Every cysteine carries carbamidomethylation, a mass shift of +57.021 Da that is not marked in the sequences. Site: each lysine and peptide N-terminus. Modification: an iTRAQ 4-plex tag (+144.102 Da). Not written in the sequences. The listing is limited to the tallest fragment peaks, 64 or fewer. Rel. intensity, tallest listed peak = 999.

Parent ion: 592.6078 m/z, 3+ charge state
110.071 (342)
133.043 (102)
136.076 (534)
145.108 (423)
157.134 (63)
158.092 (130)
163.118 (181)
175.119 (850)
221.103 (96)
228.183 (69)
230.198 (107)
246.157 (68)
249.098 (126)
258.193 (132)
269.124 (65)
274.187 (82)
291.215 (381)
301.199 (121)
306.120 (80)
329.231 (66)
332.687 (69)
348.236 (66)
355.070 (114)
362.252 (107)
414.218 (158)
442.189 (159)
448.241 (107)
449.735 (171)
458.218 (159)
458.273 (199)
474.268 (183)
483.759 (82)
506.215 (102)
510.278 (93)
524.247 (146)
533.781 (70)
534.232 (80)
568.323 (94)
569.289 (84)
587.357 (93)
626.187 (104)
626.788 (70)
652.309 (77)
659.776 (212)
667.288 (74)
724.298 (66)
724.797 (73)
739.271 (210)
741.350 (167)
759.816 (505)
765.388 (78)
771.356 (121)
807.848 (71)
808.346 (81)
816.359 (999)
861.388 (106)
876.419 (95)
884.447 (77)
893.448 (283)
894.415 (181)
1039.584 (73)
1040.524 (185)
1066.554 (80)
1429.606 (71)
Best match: LAECQDQLQGYER with a sodium ion in place of a proton (+21.982 Da); the site is not settled
Probability correct: 0.90
From protein: Outer dense fiber protein 2 (Odf2, A3KGV1); Residues: 610-622; Species: Mus musculus
Fragment ions:
133.043	immonium C(cam)
136.076	immonium Y
145.108	whole tag
158.092	y1-NH3
175.119	y1
230.198	a1
258.193	b1
329.231	b2
458.273	b3
524.247	y4
652.309	y5
659.776	y10++
724.298	y11++
724.797	y11++ isotope
759.816	y12++
765.388	y6
876.419	y7-NH3
893.448	y7

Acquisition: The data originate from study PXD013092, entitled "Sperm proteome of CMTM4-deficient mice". Taxonomy: Mus musculus. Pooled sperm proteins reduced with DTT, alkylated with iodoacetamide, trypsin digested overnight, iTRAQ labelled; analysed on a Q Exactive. Experimental condition: material: sperm; itraq mix: Cmtm4 knockout and wild type. Digest: trypsin. Spectra from Q Exactive.